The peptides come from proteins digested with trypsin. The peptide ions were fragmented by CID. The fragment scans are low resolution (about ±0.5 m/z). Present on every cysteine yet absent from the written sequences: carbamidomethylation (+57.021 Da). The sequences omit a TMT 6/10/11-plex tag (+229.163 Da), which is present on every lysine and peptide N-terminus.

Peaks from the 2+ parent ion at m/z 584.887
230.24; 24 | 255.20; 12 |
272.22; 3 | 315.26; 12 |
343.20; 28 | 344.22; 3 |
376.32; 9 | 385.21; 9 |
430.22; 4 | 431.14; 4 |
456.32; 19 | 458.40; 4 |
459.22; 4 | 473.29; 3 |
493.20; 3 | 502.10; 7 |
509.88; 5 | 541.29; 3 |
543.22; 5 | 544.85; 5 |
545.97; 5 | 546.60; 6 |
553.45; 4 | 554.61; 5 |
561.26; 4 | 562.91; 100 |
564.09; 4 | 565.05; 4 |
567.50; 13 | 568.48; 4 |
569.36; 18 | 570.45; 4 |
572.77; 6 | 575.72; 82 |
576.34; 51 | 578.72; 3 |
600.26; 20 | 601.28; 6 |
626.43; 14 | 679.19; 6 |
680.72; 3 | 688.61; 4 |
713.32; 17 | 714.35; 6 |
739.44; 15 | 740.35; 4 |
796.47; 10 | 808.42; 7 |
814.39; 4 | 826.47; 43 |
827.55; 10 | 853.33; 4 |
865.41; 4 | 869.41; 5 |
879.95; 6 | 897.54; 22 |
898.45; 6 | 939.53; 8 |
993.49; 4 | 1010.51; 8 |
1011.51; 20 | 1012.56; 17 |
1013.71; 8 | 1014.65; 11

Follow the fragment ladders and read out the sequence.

The precursor at m/z 584.887, charge 2+, has a neutral mass of 1167.759 Da.

y series, C-terminal residue first, counted from water plus a proton (19.018):
y ion 430.22: +411.20 = an open gap
y ion 543.22: +113.00 = L/I
y ion 600.26: +57.04 = G
y ion 713.32: +113.06 = L/I
y ion 826.47: +113.15 = L/I
MH+ minus the last y ion: 342.30 = L/I with the terminal +229.16

Reading the b ions from the N-terminus, with a proton (1.007) as the start:
b1 343.20: +342.19 = L/I with the terminal +229.16
b2 456.32: +113.12 = L/I
b3 569.36: +113.04 = L/I
b4 626.43: +57.07 = G
b5 739.44: +113.01 = L/I
b6 796.47: +57.03 = G
b7 897.54: +101.07 = T
Gap between the last b ion and the whole peptide (MH+, less water): 253.22 = a gap that fits P + R (order open)

Putting the steps together: LLLGLGT<gap 253.22>. This is not a full sequence. L is written for L/I.

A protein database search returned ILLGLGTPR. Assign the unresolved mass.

253.22: PR, 253.154 by calculation
The peptide's calculated mass is 1167.754 Da.

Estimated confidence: 0.99
Fragment matches:
315.26 → a(1)
343.20 → b(1)
430.22 → y(4)
456.32 → b(2)
541.29 → a(3)
543.22 → y(5)
569.36 → b(3)
570.45 → b(3) 13C
575.72 → prec-18^2
600.26 → y(6)
601.28 → y(6) 13C
626.43 → b(4)
713.32 → y(7)
714.35 → y(7) 13C
739.44 → b(5)
740.35 → b(5) 13C
796.47 → b(6)
808.42 → y(8)-18
826.47 → y(8)
827.55 → y(8) 13C
897.54 → b(7)
898.45 → b(7) 13C